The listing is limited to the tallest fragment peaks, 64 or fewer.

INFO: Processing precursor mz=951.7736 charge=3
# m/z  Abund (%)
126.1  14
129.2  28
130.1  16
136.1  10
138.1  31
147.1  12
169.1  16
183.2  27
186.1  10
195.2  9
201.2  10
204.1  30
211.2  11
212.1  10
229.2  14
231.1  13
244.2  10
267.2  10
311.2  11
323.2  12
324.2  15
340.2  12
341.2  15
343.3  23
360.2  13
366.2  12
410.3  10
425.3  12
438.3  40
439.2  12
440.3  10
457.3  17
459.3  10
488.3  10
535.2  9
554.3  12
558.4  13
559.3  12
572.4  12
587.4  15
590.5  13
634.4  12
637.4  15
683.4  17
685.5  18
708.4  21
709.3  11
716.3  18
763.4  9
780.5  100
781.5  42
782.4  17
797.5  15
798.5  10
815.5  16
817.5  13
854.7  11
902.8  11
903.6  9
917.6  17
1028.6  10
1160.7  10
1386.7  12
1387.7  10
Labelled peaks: 147.1 -> y1 +K, 343.3 -> y3 +PV, 457.3 -> y4 +N, 683.4 -> y6 +PE, 780.5 -> y7 +P, 917.6 -> y8 +H, 459.3 -> y8^2, 488.3 -> b4, 587.4 -> b5 +V, 716.3 -> b6 +E, 815.5 -> b7 +V, 129.2 -> y1-H2O, 341.2 -> b3-H2O, 797.5 -> b7-H2O, 1386.7 -> b12-H3PO4, 229.2 -> y2-NH3 or y4^2, 685.5 -> y12^2 or b11^2, 1028.6 -> y9-H2O or b17-H2O^2, 781.5 -> y7+i, 1387.7 -> b12-H3PO4+i
Best hit: KTEEVEVES[+79.9663]EEDPILEHPPENPVK, very high
Error: -0.5 ppm
Explained intensity: 41%
Bond coverage: 10 of 23
Source protein: Protein IMPACT (Impact, O55091)
Order taken from the database: K1-E4, E8-E16, P19-E20, P22-V23

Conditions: Material from Mus musculus was analysed. Instrument | Orbitrap Fusion Lumos. Fragment tolerance: 0.5 m/z.